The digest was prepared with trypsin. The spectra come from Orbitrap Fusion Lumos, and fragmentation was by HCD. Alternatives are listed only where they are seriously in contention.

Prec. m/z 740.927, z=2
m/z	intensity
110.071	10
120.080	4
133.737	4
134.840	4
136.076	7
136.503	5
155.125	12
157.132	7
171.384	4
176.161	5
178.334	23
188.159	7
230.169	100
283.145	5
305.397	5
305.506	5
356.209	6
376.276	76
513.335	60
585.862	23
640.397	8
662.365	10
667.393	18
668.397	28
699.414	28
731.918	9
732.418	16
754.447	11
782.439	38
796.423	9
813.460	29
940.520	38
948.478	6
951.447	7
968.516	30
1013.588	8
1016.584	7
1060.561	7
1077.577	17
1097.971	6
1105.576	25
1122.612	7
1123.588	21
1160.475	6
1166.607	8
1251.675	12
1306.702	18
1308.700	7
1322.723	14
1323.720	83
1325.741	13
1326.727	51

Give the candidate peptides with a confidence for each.
FYK[TMT6plex]NWHK[TMT6plex] [0.99]

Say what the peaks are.
intact tag	230.169
y1+	376.276
y2+	513.335
a5+	940.520
b4+	782.439
b5+	968.516
y4+	813.460
b3+	668.397
y3+	699.414
b6+	1105.576
y5++	585.862
y6++	667.393
a6+	1077.577
prec-NH3++	732.418
a4+	754.447
immonium H	110.071
y4-NH3+	796.423
prec-H2O++	731.918
a3+	640.397
immonium Y	136.076
a2+	283.145
immonium F	120.080

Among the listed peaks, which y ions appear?
y1, y2, y3, y4, y5 and y6.